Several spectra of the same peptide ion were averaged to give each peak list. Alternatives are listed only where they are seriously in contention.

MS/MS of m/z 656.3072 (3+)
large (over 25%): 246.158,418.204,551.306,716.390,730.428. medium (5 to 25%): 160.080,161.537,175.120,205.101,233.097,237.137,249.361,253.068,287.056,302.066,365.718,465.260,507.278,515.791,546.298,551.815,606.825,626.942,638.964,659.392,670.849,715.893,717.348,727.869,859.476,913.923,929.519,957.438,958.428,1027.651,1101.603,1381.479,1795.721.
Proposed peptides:
1. M(ox)TSC(cam)NQQATAQALKGDAR (confidence 99%)
Modified residues: oxidation on M1 and carbamidomethylation on C4
Molecular formula: C76H131N27O30S2
Calculated mass: 1965.8997 Da
Matched intensity: 53%
From protein: Phosphate starvation-inducible protein PsiF (psiF, P0AFM4)
Order not shown by the fragments: M1-Q7, A10-Q11, G15-D16
Interpreted peaks: 246.158 -> y2+; 418.204 -> y4+; 730.428 -> y7+; 551.306 -> y11++; 546.298 -> y5+; 929.519 -> y9+; 515.791 -> y10++; 465.260 -> y9++; 606.825 -> y12-NH3++; 659.392 -> y6+; 670.849 -> y13-NH3++; 1101.603 -> y11+; 551.815 -> y11++ M+1; 365.718 -> y7++; 727.869 -> y14-NH3++; 175.120 -> y1+; 507.278 -> y10-NH3++

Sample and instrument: The material is from Escherichia coli. These are HCD spectra.